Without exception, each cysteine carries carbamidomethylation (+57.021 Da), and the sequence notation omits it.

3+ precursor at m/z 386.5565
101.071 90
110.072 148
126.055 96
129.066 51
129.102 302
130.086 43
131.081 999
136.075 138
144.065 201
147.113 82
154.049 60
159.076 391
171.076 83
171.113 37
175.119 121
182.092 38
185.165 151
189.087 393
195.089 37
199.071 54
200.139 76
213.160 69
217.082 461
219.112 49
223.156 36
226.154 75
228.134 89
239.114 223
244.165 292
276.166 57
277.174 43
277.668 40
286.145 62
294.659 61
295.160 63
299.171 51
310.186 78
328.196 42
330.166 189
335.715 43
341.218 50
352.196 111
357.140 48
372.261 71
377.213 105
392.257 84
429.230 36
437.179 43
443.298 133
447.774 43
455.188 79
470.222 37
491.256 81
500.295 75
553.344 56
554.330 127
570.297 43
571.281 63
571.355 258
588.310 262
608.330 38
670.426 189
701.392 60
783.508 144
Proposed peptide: SASELVQAKPK
Confidence: near certain, 99%
Other contenders: none
Modifications: none | Molecular formula: C50H88N14O17 | Calculated mass: 1156.6452 Da | Share of listed intensity explained: 50% | Source protein: Pyruvate dehydrogenase E1 component subunit alpha (AXG93_1052s1020, A0A176VU04) | Residues: 67-77 | Taxon: Marchantia polymorpha | Precursor neutral mass: 1156.648 Da | Peptide ends: one end was not made by the enzyme | Order not fixed by the main ion series: S1-A2, S3-E4
Identified fragments: 131.081 = a2, 159.076 = b2, 129.102 = y1-H2O, 244.165 = y2, 571.355 = y5, 670.426 = y6, 330.166 = SEL internal, 783.508 = y7, 443.298 = y4, 554.330 = y5-NH3, 101.071 = imm(Q), 392.257 = y7^2, 147.113 = y1, 500.295 = y9^2, 226.154 = y2-H2O, 372.261 = y3, 299.171 = VQA internal, 341.218 = LVQ internal, 357.140 = b4-H2O, 447.774 = y8-H2O^2, 130.086 = y1-NH3, 335.715 = y6^2, 328.196 = QAK internal, 277.668 = y5-NH3^2, 470.222 = b5-H2O

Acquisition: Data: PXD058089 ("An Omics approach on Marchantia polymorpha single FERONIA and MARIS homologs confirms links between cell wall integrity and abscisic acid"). The analysed material came from Marchantia polymorpha. Experimental condition: run type: fraction series; material: thallus with rhizoids; pooled conditions: Tak-1, Tak-2, Mpfer-1, Mpmri-1; extract: strong cation exchange fractionation; fraction: SCX fraction 6. Proteins were digested with trypsin. Note that the data were acquired on Q Exactive Plus with HCD fragmentation.